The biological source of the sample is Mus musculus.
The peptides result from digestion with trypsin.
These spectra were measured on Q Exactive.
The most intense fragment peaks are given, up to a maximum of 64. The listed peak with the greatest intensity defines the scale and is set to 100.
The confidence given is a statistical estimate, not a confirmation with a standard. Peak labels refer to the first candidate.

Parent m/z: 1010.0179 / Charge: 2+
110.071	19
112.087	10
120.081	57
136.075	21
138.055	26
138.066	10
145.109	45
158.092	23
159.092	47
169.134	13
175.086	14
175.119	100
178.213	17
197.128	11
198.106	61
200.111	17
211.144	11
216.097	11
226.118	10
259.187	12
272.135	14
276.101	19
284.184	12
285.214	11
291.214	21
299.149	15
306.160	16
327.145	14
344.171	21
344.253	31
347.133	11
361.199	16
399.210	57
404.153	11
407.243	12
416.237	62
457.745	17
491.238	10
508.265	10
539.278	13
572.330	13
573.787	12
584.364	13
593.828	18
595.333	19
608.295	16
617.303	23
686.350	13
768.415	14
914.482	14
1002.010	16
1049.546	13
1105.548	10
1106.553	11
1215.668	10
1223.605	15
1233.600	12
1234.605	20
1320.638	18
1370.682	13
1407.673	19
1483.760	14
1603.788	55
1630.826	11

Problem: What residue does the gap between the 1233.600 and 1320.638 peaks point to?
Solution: The gap amounts to 87.038; the matching residue is serine (S) at residue mass 87.032.

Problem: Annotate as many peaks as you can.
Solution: 175.119 y1; 361.199 y2; 508.265 y3; 768.415 y5; 1105.548 y8; 1233.600 y9; 617.303 y9^2+; 1320.638 y10; 1407.673 y11; 1603.788 y13; 416.237 b2; 914.482 b7; 457.745 b7^2+; 539.278 b8^2+; 158.092 y1-NH3; 344.171 y2-NH3; 491.238 y3-NH3; 608.295 y9-H2O^2+; 399.210 b2-NH3; 595.333 b4-NH3; 573.787 b9-H2O^2+; 169.134 int PV-CO; 197.128 int PV; 216.097 int SQ; 112.087 R-NH3 immonium; 120.081 F immonium; 136.075 Y immonium; 159.092 W immonium; 145.109 whole tag; 1106.553 y8 iso1

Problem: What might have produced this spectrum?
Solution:
1) (+144.10)-RDPVSSQYSSFLFWR (prob. 99%)

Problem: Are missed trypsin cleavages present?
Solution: n = 1; after R1.